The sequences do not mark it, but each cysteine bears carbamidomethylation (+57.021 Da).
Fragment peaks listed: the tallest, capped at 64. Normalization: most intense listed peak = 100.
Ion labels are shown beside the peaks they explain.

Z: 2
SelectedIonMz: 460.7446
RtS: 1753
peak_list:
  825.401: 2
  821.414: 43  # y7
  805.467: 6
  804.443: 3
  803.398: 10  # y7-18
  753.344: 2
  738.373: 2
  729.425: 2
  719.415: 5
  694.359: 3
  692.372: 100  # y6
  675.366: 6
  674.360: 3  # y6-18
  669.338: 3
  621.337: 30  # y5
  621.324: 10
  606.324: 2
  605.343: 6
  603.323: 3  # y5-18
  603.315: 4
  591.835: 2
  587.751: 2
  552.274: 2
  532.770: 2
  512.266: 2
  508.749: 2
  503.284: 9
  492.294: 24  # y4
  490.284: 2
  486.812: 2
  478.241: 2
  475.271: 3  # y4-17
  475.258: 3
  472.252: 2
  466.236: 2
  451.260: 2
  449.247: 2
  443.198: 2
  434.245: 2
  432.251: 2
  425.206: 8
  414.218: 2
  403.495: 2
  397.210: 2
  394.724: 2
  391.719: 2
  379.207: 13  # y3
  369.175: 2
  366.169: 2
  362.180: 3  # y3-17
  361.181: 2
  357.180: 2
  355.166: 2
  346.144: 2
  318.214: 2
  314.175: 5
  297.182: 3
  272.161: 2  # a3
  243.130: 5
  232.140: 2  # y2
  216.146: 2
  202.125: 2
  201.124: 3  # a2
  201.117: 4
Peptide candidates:
1. VEAELFGR: confident
Modified residues: none; Molecular formula: C41H65N11O13; Monoisotopic mass: 919.4763 Da; Precursor mass error: -1.8 ppm; Bond coverage: 6 of 7; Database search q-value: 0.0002; From protein: DNA-binding transcriptional regulator NtrC (ntrC, A0A0H3C8A1)

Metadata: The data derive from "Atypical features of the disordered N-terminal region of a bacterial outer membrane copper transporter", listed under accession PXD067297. This sample is of Caulobacter vibrioides NA1000 origin. Sample details: strain: NA1000; medium: PYE. Peptides were generated by digestion with trypsin. Measurements were performed with timsTOF Pro as the instrument.